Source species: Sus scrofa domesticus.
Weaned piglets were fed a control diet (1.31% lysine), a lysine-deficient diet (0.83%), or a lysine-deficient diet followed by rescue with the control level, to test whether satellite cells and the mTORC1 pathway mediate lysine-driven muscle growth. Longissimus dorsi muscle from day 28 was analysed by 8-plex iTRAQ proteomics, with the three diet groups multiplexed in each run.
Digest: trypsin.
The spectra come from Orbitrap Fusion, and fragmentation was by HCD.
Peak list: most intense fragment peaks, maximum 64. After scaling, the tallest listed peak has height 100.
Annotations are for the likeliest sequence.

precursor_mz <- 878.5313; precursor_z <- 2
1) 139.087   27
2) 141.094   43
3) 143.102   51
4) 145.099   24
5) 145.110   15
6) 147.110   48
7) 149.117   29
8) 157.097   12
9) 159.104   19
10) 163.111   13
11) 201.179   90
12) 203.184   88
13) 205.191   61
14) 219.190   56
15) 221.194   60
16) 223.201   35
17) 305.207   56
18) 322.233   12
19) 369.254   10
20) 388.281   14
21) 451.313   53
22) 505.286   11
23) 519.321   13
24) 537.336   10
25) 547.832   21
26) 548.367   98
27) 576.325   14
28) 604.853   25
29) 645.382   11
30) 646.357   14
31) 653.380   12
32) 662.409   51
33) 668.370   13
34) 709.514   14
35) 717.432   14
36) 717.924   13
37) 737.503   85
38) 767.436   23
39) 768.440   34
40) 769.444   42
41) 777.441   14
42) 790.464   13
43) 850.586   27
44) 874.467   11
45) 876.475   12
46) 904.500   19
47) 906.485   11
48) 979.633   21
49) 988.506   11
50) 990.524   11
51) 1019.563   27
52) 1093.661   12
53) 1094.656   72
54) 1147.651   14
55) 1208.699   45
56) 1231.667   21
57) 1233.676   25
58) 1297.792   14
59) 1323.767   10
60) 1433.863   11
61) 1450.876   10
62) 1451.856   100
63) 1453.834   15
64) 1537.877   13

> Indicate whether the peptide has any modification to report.
Yes, it is modified: an iTRAQ 8-plex tag on the N-terminus, an iTRAQ 8-plex tag on K1 and an iTRAQ 8-plex tag on K7.

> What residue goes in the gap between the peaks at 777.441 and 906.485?
The step is 129.044; glutamate (E) has residue mass 129.043 and matches it.

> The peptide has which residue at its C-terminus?
It is lysine (K).

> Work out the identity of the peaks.
451.313 y_1 +K[+304.2054]; 548.367 y_2 +P; 662.409 y_3 +N; 777.441 y_4 +D; 906.485 y_5 +E; 1019.563 y_6 +L; 737.503 b_1 +[+304.2054]-K[+304.2054]; 850.586 b_2 +L; 979.633 b_3 +E; 1094.656 b_4 +D; 547.832 b_4^2; 1208.699 b_5 +N; 604.853 b_5^2; 653.380 b_6^2 +P; 645.382 y_3-17; 709.514 a_1

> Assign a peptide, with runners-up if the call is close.
#1 [+304.2054]-K[+304.2054]LEDNPK[+304.2054], probability 0.99